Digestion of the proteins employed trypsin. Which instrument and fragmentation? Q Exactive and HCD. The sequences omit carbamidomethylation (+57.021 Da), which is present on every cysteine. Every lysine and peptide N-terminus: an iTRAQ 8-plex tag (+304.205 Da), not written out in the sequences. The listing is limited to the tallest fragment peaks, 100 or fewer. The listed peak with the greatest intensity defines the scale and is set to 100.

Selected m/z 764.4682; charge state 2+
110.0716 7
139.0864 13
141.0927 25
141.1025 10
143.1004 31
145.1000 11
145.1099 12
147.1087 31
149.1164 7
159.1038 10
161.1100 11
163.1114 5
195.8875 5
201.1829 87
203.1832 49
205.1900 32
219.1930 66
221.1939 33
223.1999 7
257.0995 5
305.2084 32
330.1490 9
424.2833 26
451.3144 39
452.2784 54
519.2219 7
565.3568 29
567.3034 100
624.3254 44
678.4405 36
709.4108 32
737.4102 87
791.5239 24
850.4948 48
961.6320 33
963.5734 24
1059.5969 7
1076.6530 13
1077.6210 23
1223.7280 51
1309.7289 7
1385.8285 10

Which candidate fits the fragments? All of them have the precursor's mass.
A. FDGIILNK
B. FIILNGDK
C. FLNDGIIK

A

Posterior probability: 0.99
Peaks accounted for:
567.3034 b2
737.4102 b4
452.2784 b1
850.4948 b5
624.3254 b3
451.3144 y1
678.4405 y3
961.6320 y6
305.2084 intact tag
709.4108 a4
565.3568 y2
424.2833 a1
963.5734 b6
791.5239 y4
1077.6210 b7
1076.6530 y7
1059.5969 b7-H2O